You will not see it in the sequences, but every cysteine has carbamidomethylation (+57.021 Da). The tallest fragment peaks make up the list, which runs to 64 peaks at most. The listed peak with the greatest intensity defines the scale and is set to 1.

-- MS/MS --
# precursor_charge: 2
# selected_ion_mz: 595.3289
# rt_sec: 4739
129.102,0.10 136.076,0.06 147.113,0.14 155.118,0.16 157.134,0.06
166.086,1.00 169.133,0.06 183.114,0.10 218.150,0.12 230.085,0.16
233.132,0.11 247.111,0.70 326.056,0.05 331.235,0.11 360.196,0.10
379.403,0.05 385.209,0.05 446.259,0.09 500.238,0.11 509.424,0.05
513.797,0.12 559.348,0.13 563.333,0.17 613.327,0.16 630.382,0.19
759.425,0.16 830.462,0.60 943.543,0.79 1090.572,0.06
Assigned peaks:
- y1-H2O, 129.102
- y1, 147.113
- b2-CH4SO, 183.114
- y2, 218.150
- b2, 247.111
- y3, 331.235
- b3, 360.196
- internal IAEA, 385.209
- y4, 446.259
- y5, 559.348
- precursor-CH4SO++, 563.333
- y6, 630.382
- y7, 759.425
- y8, 830.462
- y9, 943.543
- y10, 1090.572
Assignment: VM[+15.9949]IAEALDIAK
Confidence: very strong, 99%
Mods: oxidation on M2
Molecular formula: C52H92N12O17S
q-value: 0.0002
Observed mass: 1188.643 Da
Order not shown by the fragments: none

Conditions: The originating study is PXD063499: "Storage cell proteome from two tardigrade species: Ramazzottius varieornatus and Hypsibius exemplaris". Organisms in this study: Ramazzottius varieornatus and Hypsibius exemplaris. Conditions of this sample: material: storage cells; treatment: starved 48 h. Protein digestion was performed with trypsin. The fragmentation method was HCD, and the measurements were made on Orbitrap Exploris 480.